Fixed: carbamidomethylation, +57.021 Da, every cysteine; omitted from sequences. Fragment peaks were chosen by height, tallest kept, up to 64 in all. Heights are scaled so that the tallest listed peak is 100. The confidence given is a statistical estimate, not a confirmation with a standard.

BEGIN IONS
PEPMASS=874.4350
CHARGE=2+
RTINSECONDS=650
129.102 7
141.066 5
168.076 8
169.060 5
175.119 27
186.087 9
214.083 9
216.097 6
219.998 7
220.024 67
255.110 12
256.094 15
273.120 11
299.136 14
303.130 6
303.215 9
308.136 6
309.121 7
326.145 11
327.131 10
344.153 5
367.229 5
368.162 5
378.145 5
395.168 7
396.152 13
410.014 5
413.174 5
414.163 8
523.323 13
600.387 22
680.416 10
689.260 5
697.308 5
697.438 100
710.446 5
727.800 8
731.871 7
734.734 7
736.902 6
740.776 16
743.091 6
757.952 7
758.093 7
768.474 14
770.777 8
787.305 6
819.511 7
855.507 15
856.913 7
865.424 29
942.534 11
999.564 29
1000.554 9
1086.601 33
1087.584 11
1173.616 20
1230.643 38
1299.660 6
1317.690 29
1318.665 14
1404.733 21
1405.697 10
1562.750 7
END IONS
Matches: {"QGSASSGSSGSSAPPSIKR": "very strong"}
Precursor error: +3.3 ppm
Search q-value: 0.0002
Protein match: Trehalose synthase complex regulatory subunit TSL1 (TSL1, P38427)
Protein's organism: Saccharomyces cerevisiae
Precursor neutral mass: 1746.855 Da
Fragment matches:
mz,ion
175.119,y_1+
303.215,y_2+
600.387,y_5+
697.438,y_6+
768.474,y_7+
855.507,y_8+
942.534,y_9+
999.564,y_10+
1086.601,y_11+
1173.616,y_12+
1230.643,y_13+
1317.690,y_14+
1404.733,y_15+
1562.750,y_17+
186.087,b_2+
273.120,b_3+
344.153,b_4+
680.416,y_6-NH3+
1299.660,y_14-H2O+
168.076,b_2-H2O+
169.060,b_2-NH3+
255.110,b_3-H2O+
256.094,b_3-NH3+
326.145,b_4-H2O+
327.131,b_4-NH3+
413.174,b_5-H2O+
414.163,b_5-NH3+
865.424,p-H2O++
216.097,int. GSA
303.130,int. GSAS
523.323,int. PPSIK

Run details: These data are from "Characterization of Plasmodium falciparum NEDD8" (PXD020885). This sample is of Saccharomyces cerevisiae origin. The protease used was trypsin. The instrument in this experiment was Q Exactive HF; ions were fragmented by HCD.